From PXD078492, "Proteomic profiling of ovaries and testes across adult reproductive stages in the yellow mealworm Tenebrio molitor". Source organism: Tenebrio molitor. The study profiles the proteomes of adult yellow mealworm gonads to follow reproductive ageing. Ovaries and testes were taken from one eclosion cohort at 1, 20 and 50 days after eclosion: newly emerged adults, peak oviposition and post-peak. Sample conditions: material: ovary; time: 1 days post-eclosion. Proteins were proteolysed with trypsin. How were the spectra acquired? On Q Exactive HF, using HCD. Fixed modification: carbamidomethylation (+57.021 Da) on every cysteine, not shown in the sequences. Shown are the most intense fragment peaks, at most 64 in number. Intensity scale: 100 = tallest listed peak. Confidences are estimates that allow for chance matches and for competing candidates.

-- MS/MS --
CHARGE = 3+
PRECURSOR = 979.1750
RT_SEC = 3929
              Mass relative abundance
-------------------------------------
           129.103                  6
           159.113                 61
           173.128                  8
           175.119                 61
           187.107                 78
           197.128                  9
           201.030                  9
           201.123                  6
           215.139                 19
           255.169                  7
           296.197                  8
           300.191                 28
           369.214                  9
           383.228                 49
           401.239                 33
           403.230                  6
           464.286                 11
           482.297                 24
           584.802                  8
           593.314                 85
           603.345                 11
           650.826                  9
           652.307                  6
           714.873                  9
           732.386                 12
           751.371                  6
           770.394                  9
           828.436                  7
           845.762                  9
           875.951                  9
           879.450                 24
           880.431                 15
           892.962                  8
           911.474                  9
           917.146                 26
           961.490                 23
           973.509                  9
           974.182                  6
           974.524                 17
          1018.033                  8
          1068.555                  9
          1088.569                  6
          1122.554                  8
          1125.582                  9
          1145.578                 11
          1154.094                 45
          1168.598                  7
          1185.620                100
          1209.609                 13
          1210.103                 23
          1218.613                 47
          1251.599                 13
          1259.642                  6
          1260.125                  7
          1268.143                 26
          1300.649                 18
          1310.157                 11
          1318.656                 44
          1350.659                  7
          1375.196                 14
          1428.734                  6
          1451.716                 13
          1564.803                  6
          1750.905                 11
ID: SVITVEGNTLHEVQKDPNGGKETVIDR
ID confidence: 0.99
Modifications: none; Precursor error: -0.5 ppm; Intensity explained: 87%; Bonds covered: 20 of 26; Protein: Fatty acid-binding protein, muscle (GEV33_010106, A0A8J6HDJ3); Protein positions: 85-111; Observed mass: 2934.503 Da
Ions assigned: 1185.62: y11, 593.31: y11^2, 187.11: b2, 159.11: a2, 175.12: y1, 383.23: b4-H2O, 1218.61: y22^2, 1154.09: y21^2, 1318.66: y24^2, 401.24: b4, 300.19: b3, 917.15: y25^3, 1268.14: y23^2, 482.30: b5-H2O, 879.45: y24^3, 961.49: y17^2, 1210.10: y22-NH3^2, 215.14: int(IT), 1300.65: y12, 974.52: y9, 1375.20: y25^2, 1209.61: y22-H2O^2, 732.39: y6, 1310.16: y24-NH3^2, 603.35: y5, 1750.91: b16, 1145.58: y21-NH3^2, 875.95: b16^2, 770.39: y14-NH3^2, 973.51: parent-NH3^3, 1125.58: y20^2, 650.83: y12^2, 197.13: int(IT-H2O), 1068.56: y19^2, 714.87: y13^2, 892.96: y16^2, 584.80: y11-NH3^2, 173.13: int(TV-CO), 1018.03: y18^2, 828.44: y15^2, 1168.60: y11-NH3, 1088.57: y10, 403.23: y3, 1428.73: y13, 1259.64: y23-NH3^2, 201.12: int(TV)